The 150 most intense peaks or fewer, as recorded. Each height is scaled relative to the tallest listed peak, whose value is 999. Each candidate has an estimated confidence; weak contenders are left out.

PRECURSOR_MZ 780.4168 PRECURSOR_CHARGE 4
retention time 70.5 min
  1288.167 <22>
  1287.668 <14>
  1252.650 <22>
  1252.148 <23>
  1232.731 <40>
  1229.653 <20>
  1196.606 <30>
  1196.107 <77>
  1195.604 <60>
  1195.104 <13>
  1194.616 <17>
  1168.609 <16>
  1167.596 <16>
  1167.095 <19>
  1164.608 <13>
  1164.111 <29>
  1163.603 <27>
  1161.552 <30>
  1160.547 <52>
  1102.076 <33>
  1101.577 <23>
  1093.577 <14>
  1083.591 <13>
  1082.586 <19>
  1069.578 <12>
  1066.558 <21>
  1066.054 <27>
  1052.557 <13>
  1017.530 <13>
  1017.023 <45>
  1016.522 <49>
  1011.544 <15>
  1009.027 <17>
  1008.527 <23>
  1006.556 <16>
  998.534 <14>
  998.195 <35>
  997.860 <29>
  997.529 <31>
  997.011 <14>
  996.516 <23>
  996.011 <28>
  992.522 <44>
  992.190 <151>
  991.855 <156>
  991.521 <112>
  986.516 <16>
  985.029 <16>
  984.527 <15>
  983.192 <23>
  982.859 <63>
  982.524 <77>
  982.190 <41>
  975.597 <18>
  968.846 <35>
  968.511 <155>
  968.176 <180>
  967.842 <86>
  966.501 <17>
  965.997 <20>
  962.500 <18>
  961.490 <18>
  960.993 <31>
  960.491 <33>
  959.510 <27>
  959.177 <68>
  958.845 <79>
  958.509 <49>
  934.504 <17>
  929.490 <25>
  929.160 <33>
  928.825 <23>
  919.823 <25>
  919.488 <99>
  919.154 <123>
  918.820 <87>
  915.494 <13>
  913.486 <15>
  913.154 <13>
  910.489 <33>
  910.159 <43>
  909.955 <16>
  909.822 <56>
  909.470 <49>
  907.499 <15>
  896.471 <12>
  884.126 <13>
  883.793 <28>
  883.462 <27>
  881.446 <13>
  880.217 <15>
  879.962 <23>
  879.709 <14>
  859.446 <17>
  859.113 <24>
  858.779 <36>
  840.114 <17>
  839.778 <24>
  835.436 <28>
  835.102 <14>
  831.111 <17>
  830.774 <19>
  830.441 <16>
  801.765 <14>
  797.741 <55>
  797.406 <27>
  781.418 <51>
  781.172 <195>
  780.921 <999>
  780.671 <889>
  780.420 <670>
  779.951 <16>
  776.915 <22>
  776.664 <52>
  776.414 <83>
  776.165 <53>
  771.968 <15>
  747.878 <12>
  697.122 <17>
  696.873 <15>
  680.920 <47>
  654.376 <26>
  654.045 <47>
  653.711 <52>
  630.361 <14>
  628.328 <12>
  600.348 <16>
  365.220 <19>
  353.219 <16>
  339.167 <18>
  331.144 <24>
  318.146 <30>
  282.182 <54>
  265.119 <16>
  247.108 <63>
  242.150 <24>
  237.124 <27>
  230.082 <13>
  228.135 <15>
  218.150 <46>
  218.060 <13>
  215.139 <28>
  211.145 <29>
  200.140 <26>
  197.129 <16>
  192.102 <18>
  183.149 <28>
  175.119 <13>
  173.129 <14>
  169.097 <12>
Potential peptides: {"NPYPRNAFAELRITFEALAARSPPAFAK": "very likely, 90%"}
Modifications: none | Chemical formula: C144H220N40O38 | Matched intensity: 62% | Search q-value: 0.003 | From protein: Krueppel homolog 2 (Kr-h2, Q9V447) | Residues: 226-253
Interpreted peaks: 218.150 (y2) | 365.220 (y3) | 630.361 (y6) | 600.348 (y12^2) | 653.711 (y18^3) | 1160.547 (b10) | 960.491 (b16^2) | 996.011 (b17^2) | 1052.557 (b18^2) | 830.441 (b22^3) | 918.820 (b25^3) | 967.842 (b26^3) | 991.521 (b27^3) | 200.140 (y2-H2O) | 776.165 (prec-NH3^4) | 780.420 (prec^4) | 654.045 (y18^3 isotope) | 654.376 (y18^3 2nd isotope) | 776.414 (prec-NH3^4 isotope) | 776.664 (prec-NH3^4 2nd isotope) | 776.915 (prec-NH3^4 3rd isotope) | 780.671 (prec^4 isotope) | 780.921 (prec^4 2nd isotope) | 781.172 (prec^4 3rd isotope) | 830.774 (b22^3 isotope) | 831.111 (b22^3 2nd isotope) | 919.154 (b25^3 isotope) | 919.488 (b25^3 2nd isotope) | 919.823 (b25^3 3rd isotope) | 960.993 (b16^2 isotope) | 961.490 (b16^2 2nd isotope) | 968.176 (b26^3 isotope) | 968.511 (b26^3 2nd isotope) | 968.846 (b26^3 3rd isotope) | 991.855 (b27^3 isotope) | 992.190 (b27^3 2nd isotope) | 992.522 (b27^3 3rd isotope) | 996.516 (b17^2 isotope) | 997.011 (b17^2 2nd isotope) | 1161.552 (b10 isotope)

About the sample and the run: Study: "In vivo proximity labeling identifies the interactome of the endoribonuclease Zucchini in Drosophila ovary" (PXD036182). The sample material stems from Drosophila melanogaster. Sample conditions: material: ovary; genotype: transgenic Zucchini-TurboID; treatment: bait: Zucchini-TurboID; extract: streptavidin-enriched biotinylated peptides. Proteolysis: trypsin. The instrument in this experiment was Orbitrap Eclipse; ions were fragmented by HCD.